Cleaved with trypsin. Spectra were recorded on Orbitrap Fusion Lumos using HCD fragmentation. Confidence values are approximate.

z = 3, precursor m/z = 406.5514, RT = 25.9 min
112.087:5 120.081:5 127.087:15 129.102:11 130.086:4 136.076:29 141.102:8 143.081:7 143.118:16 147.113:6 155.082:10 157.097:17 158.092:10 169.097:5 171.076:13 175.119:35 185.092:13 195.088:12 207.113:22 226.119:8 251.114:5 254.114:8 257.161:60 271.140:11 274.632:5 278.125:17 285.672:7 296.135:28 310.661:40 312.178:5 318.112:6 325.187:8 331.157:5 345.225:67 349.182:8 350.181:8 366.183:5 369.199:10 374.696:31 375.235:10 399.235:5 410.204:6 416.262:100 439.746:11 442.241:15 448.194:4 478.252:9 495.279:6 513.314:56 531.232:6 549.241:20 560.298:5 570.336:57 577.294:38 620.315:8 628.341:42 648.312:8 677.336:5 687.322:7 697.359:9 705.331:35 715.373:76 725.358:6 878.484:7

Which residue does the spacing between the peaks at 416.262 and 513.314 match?
For a gap of 97.052, the match is proline (P), with residue mass 97.053.

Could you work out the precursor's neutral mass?
The calculation (m/z − 1.00728) × 3 returns 1216.632 Da.

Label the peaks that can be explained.
175.119 = y1 | 345.225 = y3 | 416.262 = y4 | 513.314 = y5 | 257.161 = y5++ | 570.336 = y6 | 285.672 = y6++ | 648.312 = b5 | 705.331 = b6 | 158.092 = y1-NH3 | 399.235 = y4-NH3 | 687.322 = b6-H2O | 620.315 = a5 | 677.336 = a6 | 127.087 = int. GP-CO | 141.102 = int. PA-CO | 155.082 = int. GP | 169.097 = int. PA | 226.119 = int. GPA | 112.087 = imm(R-NH3) | 136.076 = imm(Y)

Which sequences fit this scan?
{"LYWQGGPALGR": "95%"}

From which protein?
CD70 antigen (CD70, P32970), residues 73 to 83.

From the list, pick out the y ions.
y1, y3, y4, y5 and y6.